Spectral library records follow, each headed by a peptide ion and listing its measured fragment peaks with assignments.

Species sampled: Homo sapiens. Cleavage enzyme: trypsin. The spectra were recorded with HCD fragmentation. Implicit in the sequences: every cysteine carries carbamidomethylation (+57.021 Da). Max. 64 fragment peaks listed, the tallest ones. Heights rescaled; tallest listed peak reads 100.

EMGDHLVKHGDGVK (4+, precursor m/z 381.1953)
102.056 6% = a1
104.054 9% = imm M
110.072 29% = imm H
120.082 4%
122.061 4%
127.051 4%
129.103 48% = y1-H2O
130.087 26% = y1-NH3
136.077 6%
139.087 2%
147.114 25% = y1
167.082 100%
173.057 3%
177.103 3%
185.093 4%
195.077 18%
201.124 3%
215.086 11%
223.157 3%
231.125 10%
233.097 3% = a2
243.081 6% = b2-H2O
244.167 5%
251.151 6%
253.095 3%
283.141 3%
292.105 11%
299.186 4%
303.204 9% = y3
306.660 20% = y6²⁺
309.173 4%
310.116 20% = int(GDH)
321.173 4%
363.879 16% = y10³⁺
364.691 3%
370.709 3% = y7²⁺
377.199 3%
385.213 6%
394.216 3%
394.885 4%
395.216 6%
395.556 2%
402.221 5% = y11³⁺
405.191 3%
408.178 5%
415.226 9%
421.229 33% = y12³⁺
423.198 9% = int(GDHL)
438.211 4% = int(KHGD)
458.265 3%
466.205 4%
471.236 3%
472.263 3%
475.253 13% = y5
476.784 5% = y9²⁺
508.750 4%
516.235 4%
522.270 6%
544.287 4%
545.313 4% = y10²⁺
558.282 4%
594.303 4% = y6-H2O
612.311 11% = y6
665.315 3%
Chance of being right: 99%

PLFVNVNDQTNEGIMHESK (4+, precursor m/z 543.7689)
101.072 16% = imm Q
102.056 19% = imm E
104.054 13% = imm M
110.072 33% = imm H
120.082 100% = imm F
129.103 60% = y1-H2O
130.087 32% = y1-NH3
133.062 22%
136.076 57%
141.103 17%
144.081 17%
147.114 51% = y1
169.098 26%
175.087 11%
183.150 83% = a2
185.093 11%
186.125 14% = int(VN-CO)
187.144 14%
199.072 14%
199.182 20%
201.124 11%
211.145 93% = b2
214.120 24% = int(VN)
215.148 54%
216.099 23% = int(TN)
219.150 25% = int(FV-CO)
226.084 15%
227.176 12%
230.078 15% = int(ND)
234.146 45% = y2
235.109 86%
244.094 29% = int(DQ)
247.145 11% = int(FV)
260.199 17%
263.104 21%
267.116 33%
269.107 12% = int(MH)
283.145 14%
295.114 15%
313.191 14% = int(VNV)
345.178 23% = y3-H2O
358.214 81% = b3
361.189 14% = int(FVN)
363.190 20% = y3
398.151 12% = int(MHE)
408.195 14%
429.291 25% = a4
431.277 16%
446.264 16%
457.283 40% = b4
500.249 40% = y4
512.284 13%
554.301 49% = b5-NH3
571.327 56% = b5
573.260 14%
628.787 16% = y11-NH3²⁺
631.285 41% = y5
661.343 11%
670.400 17% = b6
680.369 17%
793.449 16%
801.395 45% = y7
861.444 17%
930.443 19% = y8
Chance of being right: 99%

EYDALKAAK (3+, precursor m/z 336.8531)
101.007 7%
102.056 20% = a1
107.050 6%
110.072 15%
112.022 9%
119.050 5%
120.082 48%
127.051 3%
129.103 83% = y1-H2O
130.051 6%
130.087 38% = y1-NH3
131.119 5%
136.076 100% = imm Y
141.066 4%
141.103 8%
143.119 4%
146.061 3%
147.114 56% = y1
152.072 5%
153.066 6%
157.135 14% = int(AL-CO)
159.077 18% = int(DA-CO)
169.116 14%
175.120 5%
185.129 4% = int(AL)
187.072 11% = int(DA)
200.140 4% = y2-H2O
200.633 5% = y4-NH3²⁺
201.125 4% = y2-NH3
202.087 10%
218.151 11% = y2
224.140 7%
234.145 4%
242.187 4% = int(LK)
246.676 4%
247.109 76%
251.104 6% = int(YD-CO)
252.135 20%
258.147 7%
260.197 5%
265.119 4% = a2
265.688 12% = y5²⁺
269.163 10%
271.176 4% = y3-H2O
275.104 14% = b2-H2O
279.099 4% = int(YD)
289.188 28% = y3
299.173 4%
301.207 29% = y6²⁺
322.187 4%
349.714 5% = y7-H2O²⁺
350.210 6% = y7-NH3²⁺
358.721 26% = y7²⁺
363.190 11%
375.700 4%
384.260 4% = int(ALKA)
390.131 8% = b3-H2O
399.273 5% = y4-H2O
417.284 23% = y4
430.281 8%
474.221 14%
501.246 4%
530.369 12% = y5
601.406 4% = y6
Chance of being right: 99%

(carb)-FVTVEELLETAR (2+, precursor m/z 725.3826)
120.081 52% = imm F
129.102 9%
133.086 11%
157.097 8%
158.092 10% = y1-NH3
163.087 57% = a1
173.056 14%
173.128 20% = int(VT-CO)
175.119 24% = y1
177.112 9%
180.748 5%
183.113 8% = int(VT-H2O)
191.081 92% = b1
201.124 18% = int(VT)
219.150 16%
229.154 22%
259.093 7% = int(EE)
290.149 47% = b2
304.166 14%
329.194 11% = y3-H2O
330.181 25% = y3-NH3
347.173 7%
347.204 22% = y3
358.161 5% = int(VEE)
369.177 6%
373.187 86% = b3-H2O
389.148 6%
391.199 17% = b3
405.173 5%
451.198 5%
459.211 6% = int(TVEE)
472.256 27% = b4-H2O
476.247 34% = y4
485.263 5% = int(EELL)
490.266 7% = b4
554.293 5%
589.330 33% = y5
607.151 7%
619.310 9% = b5
626.256 18%
664.365 5%
702.416 20% = y6
718.375 10%
741.065 6%
831.457 47% = y7
833.407 15%
866.415 12%
877.198 6%
903.362 6%
907.473 6%
942.496 11% = y8-H2O
960.500 100% = y8
982.253 8%
1004.177 5%
1059.570 37% = y9
1088.421 6%
1142.612 10% = y10-H2O
1145.593 6%
1160.617 67% = y10
1161.635 12%
1259.705 11%
1295.123 5%
1422.130 5%
1450.406 8%
Chance of being right: 99%

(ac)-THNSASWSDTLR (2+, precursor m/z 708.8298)
110.071 9% = imm H
116.071 5% = a1
120.081 9%
129.102 16%
136.076 5%
147.113 7%
166.061 4%
167.093 9%
175.119 19% = y1
191.093 36%
217.098 3%
219.088 22%
222.088 6%
235.109 6%
235.120 14%
237.099 10%
249.124 3%
252.109 5% = int(HN)
253.130 7% = a2
258.145 4%
263.103 8%
263.115 22% = b2-H2O
272.161 6%
276.155 5%
280.177 5%
281.125 8% = b2
288.203 6% = y2
300.156 3%
308.172 9%
333.177 19%
377.157 8% = b3-H2O
389.251 19% = y3
395.169 4% = b3
446.262 10%
462.183 3%
464.190 4% = b4-H2O
465.211 4%
535.229 3% = b5-H2O
591.311 8% = y5
593.331 8%
628.298 3% = y11-H2O²⁺
628.788 5% = y11-NH3²⁺
637.301 12% = y11²⁺
648.294 4%
649.306 4%
661.303 3%
676.343 5%
690.346 3%
691.326 6%
699.824 10% = precursor-H2O²⁺
748.381 3%
777.392 10% = y6
864.423 21% = y7
935.459 16% = y8
1004.486 3% = y9-H2O
1022.491 39% = y9
1044.511 7%
1101.509 3%
1118.522 6% = y10-H2O
1119.508 14% = y10-NH3
1136.534 100% = y10
1140.511 6%
1147.511 3%
1158.607 4%
Chance of being right: 99%